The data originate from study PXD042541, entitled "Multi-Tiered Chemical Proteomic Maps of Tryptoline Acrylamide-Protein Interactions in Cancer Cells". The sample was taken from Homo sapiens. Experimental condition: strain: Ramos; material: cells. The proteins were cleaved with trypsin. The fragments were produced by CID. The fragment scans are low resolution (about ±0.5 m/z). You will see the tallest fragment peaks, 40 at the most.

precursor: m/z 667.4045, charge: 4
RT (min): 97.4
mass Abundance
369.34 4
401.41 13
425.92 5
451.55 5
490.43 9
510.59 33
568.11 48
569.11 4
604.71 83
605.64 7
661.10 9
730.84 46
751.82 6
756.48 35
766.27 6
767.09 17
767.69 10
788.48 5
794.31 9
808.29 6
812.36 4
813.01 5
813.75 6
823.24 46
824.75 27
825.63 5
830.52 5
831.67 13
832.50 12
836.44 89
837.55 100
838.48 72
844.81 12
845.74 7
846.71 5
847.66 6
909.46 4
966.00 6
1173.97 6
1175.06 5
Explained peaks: b5++ (604.71), y7++ (568.11), y10++ (730.84), b12+++ (756.48), y6++ (510.59), b9++ (824.75), b8++ (767.09), b14+++ (831.67), y3+ (401.41), y12++ (844.81), b3++ (490.43), b6++ (661.10), b2++ (425.92), b1++ (369.34)
Rank 1: (tmtpro)-K(tmtpro)LELDIPDDAK(tmtpro)DLIR [0.99]
Mods: a TMTpro tag on the N-terminus, a TMTpro tag on K1 and a TMTpro tag on K11 | Formula: C101[13C]21H207N23[15N]6O35 | Theoretical neutral mass: 2665.5836 Da | Error: +2.0 ppm | Intensity explained: 45% | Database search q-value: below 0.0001 | Source protein: Disks large-associated protein 5 (DLGAP5, Q15398) | Location: 454-468 | Measured neutral mass: 2665.589 Da | Order not shown by the fragments: L4-D5, P7-D8, A10-D12